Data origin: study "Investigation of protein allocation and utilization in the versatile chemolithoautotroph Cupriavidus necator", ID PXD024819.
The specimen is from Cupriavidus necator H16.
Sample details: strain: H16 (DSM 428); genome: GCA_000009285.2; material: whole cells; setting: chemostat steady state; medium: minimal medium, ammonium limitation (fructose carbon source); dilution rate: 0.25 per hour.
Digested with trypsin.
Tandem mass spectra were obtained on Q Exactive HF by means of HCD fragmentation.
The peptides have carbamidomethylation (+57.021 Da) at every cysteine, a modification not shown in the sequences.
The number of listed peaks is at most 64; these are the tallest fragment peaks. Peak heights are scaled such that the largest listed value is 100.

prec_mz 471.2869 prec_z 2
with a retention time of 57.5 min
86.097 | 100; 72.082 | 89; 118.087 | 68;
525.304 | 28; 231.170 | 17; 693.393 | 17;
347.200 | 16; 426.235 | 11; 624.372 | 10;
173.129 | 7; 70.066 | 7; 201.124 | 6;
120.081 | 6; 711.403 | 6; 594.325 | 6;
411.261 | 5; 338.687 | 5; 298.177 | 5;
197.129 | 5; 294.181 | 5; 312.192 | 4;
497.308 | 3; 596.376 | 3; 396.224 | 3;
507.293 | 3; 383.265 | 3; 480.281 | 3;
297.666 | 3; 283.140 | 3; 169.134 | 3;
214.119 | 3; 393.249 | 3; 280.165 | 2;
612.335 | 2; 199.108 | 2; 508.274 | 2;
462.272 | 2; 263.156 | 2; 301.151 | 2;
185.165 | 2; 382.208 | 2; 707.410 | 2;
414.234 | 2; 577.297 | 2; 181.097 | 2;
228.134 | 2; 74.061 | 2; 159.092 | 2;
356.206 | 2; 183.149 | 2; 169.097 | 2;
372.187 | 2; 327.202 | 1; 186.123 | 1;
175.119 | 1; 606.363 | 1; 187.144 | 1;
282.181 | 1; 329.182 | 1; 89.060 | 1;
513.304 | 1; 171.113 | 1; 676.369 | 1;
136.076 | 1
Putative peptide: VPTINVSLV
How sure: 0.99
Molecular formula: C43H76N10O13 | Cleavages seen: 7 of 8 | Precursor neutral mass: 940.559 Da | Peptide ends: one end was not made by the enzyme | Residues whose order the peaks leave open: V1-P2
Matched peaks: 70.07 (immonium P), 72.08 (immonium V), 74.06 (immonium T), 86.10 (immonium L/I), 118.09 (y1), 169.13 (a2), 171.11 (int PT-CO), 173.13 (int SL-CO), 181.10 (int PT-H2O), 186.12 (int NV-CO), 197.13 (b2), 199.11 (int PT), 201.12 (int SL), 214.12 (int NV), 228.13 (int IN), 231.17 (y2), 280.17 (b3-H2O), 283.14 (int NVS-H2O), 294.18 (int PTI-H2O), 298.18 (b3), 301.15 (int NVS), 312.19 (int PTI), 327.20 (int INV), 329.18 (int TIN), 383.27 (a4), 393.25 (b4-H2O), 411.26 (b4), 414.23 (int INVS), 426.24 (int PTIN), 497.31 (a5), 507.29 (b5-H2O), 508.27 (b5-NH3), 513.30 (y5-H2O), 525.30 (b5), 596.38 (a6), 606.36 (b6-H2O), 612.34 (int PTINVS), 624.37 (b6), 693.39 (b7-H2O), 711.40 (b7)